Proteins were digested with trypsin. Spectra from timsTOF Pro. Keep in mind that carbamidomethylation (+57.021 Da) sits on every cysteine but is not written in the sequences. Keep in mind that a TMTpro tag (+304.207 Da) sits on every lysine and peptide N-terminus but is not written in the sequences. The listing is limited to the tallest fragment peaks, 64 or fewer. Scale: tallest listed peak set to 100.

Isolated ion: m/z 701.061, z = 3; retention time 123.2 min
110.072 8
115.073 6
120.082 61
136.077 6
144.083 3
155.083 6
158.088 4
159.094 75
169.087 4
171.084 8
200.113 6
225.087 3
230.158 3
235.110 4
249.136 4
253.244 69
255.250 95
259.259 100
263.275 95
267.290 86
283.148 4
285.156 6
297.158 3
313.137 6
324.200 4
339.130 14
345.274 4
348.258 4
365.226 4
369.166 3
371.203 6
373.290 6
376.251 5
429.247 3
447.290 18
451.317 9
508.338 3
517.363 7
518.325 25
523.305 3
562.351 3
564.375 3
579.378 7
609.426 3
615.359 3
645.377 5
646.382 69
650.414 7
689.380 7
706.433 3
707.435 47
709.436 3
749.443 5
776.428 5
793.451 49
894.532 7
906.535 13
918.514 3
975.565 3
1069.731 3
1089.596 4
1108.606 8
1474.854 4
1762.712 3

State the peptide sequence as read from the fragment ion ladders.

The precursor sits at m/z 701.061 with charge 3+, so the neutral mass is 2100.161 Da.

y ions in order from the C-terminus, measured from water plus a proton (19.018):
y1 451.317: +432.299 = K(+304.21)
y2 579.378: +128.061 = Q
y3 650.414: +71.036 = A
y4 707.435: +57.021 = G
Gap between the last y ion and the whole peptide (MH+): 1393.73 = a gap (residues unknown)

Reading the b ions from the N-terminus, with a proton (1.007) as the start:
b1 376.251: +375.244 = A with the terminal +304.21
b2 447.290: +71.039 = A
b3 518.325: +71.035 = A
b4 646.382: +128.057 = Q
b5 793.451: +147.069 = F
b6 906.535: +113.084 = L/I

Between the cleavages of b 906.535 and y 707.435, by the precursor mass: 488.21 = a gap (residues unknown)

What the steps support is AAAQFL(488.21 Da)GAQK; they leave the rest open. Each L may be isoleucine.

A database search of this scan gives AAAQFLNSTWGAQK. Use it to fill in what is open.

488.21 Da is NSTW, whose residues add up to 488.202.
The peptide's calculated mass is 2100.161 Da.

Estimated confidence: very high, 98%
Fragment matches: {"120.082": "imm(F)", "159.094": "imm(W)", "348.258": "a1", "376.251": "b1", "447.290": "b2", "451.317": "y1", "518.325": "b3", "562.351": "y2-NH3", "579.378": "y2", "646.382": "b4", "650.414": "y3", "707.435": "y4", "776.428": "b5-NH3", "793.451": "b5", "906.535": "b6", "1089.596": "b8-H2O"}